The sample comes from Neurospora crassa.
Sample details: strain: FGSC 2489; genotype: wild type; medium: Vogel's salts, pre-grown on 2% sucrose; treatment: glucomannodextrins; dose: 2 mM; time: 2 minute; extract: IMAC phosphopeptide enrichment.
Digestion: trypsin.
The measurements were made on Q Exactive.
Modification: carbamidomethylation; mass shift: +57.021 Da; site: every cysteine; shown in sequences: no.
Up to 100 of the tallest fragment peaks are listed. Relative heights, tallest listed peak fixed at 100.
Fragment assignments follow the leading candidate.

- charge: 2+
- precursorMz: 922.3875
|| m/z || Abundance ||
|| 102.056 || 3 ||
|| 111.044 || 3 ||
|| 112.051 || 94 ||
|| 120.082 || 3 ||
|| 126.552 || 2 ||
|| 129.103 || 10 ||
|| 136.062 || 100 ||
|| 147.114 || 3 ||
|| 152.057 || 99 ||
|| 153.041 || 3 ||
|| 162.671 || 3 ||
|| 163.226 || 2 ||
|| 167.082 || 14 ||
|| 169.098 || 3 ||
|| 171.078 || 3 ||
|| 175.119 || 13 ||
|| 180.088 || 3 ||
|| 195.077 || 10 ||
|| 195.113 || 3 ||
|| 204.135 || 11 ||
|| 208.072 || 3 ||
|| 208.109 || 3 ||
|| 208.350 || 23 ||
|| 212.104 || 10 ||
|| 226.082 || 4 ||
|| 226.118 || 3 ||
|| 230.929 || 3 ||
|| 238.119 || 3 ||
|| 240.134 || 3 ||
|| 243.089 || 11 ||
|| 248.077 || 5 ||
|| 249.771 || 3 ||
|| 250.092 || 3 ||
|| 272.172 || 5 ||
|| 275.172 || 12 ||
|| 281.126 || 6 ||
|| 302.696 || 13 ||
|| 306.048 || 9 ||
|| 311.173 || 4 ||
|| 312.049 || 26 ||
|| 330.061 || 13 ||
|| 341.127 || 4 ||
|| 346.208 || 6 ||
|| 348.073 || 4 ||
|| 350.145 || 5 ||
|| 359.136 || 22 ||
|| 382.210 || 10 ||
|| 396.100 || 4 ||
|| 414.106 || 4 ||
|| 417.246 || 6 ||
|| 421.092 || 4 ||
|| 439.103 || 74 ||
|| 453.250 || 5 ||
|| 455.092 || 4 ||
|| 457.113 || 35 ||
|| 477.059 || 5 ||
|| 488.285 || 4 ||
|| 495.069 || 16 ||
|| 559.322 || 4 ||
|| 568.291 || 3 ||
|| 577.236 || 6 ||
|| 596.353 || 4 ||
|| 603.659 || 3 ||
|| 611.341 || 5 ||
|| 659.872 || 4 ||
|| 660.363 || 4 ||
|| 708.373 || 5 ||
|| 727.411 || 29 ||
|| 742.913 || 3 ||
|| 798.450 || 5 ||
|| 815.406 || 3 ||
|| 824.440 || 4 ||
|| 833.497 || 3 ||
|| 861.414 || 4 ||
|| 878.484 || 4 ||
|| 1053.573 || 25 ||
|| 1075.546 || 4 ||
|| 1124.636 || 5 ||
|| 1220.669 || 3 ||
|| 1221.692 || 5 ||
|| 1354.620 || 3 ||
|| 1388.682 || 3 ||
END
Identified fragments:
  129.103 y1-H2O
  147.114 y1
  204.135 y2
  275.172 y3
  346.208 y4
  417.246 y5
  488.285 y6
  559.322 y7
  727.411 y9
  798.450 y10
  1053.573 y13
Top candidate: S[Phospho]ASSS[Phospho]PNPSAAPAAAAAAGK
Confidence in the match: 55%
Competing matches: SASS[Phospho]S[Phospho]PNPSAAPAAAAAAGK [15%]; S[Phospho]ASS[Phospho]SPNPSAAPAAAAAAGK [10%]; SAS[Phospho]SS[Phospho]PNPSAAPAAAAAAGK [5%]
These differ only in where the modification sits.